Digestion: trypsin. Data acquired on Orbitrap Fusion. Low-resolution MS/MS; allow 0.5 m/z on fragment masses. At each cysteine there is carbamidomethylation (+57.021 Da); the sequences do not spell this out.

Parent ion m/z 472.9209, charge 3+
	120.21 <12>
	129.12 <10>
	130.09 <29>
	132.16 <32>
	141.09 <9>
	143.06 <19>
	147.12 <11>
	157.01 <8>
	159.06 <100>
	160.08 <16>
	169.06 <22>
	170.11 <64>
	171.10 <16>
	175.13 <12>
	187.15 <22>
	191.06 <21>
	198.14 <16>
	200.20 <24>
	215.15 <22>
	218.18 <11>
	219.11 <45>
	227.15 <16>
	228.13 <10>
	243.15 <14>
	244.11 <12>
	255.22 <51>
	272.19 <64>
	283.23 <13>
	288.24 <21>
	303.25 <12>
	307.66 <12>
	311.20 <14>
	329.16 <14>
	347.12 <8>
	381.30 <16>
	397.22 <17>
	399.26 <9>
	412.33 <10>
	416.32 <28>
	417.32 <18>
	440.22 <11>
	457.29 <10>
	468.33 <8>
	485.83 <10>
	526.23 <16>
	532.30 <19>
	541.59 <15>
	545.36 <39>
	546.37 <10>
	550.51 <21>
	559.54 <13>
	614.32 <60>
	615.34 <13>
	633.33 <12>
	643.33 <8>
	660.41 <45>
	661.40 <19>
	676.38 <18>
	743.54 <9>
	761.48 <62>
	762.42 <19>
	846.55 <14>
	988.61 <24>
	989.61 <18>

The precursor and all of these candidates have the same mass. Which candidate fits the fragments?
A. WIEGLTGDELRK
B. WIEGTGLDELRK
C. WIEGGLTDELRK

(C)
Compare the matched b and y ions: 8 for A, 8 for B and 10 for C.

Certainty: firm
Fragment assignments:
y1-H2O 129.12
y1-NH3 130.09
y1 147.12
imm W 159.06
a2 272.19
y2 303.25
b6^2 329.16
y6^2 381.30
y3 416.32
y4 545.36
y4 M+1 546.37
y10^2 559.54
y5 660.41
y5 M+1 661.40
y6 761.48
y6 M+1 762.42
y9 988.61
y9 M+1 989.61